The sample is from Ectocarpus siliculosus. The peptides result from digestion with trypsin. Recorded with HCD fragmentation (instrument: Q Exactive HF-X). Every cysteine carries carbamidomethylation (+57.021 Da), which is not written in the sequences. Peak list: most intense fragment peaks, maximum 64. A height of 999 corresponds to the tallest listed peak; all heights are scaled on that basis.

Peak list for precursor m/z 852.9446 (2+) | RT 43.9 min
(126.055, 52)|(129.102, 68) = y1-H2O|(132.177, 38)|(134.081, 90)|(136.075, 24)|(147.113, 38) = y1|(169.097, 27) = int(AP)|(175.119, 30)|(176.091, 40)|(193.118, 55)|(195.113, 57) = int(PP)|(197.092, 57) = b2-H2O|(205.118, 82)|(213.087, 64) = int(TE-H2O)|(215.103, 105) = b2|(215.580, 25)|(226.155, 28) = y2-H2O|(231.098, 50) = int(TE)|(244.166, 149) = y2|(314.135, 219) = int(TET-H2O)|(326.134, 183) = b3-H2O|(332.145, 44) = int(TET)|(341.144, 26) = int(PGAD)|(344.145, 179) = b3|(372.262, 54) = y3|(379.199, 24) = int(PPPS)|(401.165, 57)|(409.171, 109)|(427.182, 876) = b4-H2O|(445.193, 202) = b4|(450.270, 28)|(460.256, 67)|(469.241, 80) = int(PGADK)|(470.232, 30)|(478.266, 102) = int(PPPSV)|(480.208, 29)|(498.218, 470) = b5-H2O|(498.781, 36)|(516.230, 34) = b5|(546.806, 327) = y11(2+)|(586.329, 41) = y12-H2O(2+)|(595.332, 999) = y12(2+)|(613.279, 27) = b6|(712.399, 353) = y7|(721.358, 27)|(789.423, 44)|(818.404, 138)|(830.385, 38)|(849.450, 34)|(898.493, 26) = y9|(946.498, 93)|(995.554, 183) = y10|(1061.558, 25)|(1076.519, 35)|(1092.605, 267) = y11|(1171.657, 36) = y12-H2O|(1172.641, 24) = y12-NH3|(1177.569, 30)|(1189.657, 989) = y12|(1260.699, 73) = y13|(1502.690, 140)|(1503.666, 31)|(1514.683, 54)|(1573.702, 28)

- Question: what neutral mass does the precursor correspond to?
  That works out to 1703.875 Da: (m/z − 1.00728) × 2.

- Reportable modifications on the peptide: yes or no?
  Yes, the peptide bears acetylation on the N-terminus.

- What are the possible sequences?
  [+42.0106]-ATETAPPPSVPGADKPK (almost certain)

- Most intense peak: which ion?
  The ion y12(2+) gives the peak at m/z 595.332; it corresponds to the last 12 residues (PPPSVPGADKPK), charge 2+.

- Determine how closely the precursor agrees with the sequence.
  Taking 852.9438 as the calculated m/z, the error equals +1.0 ppm.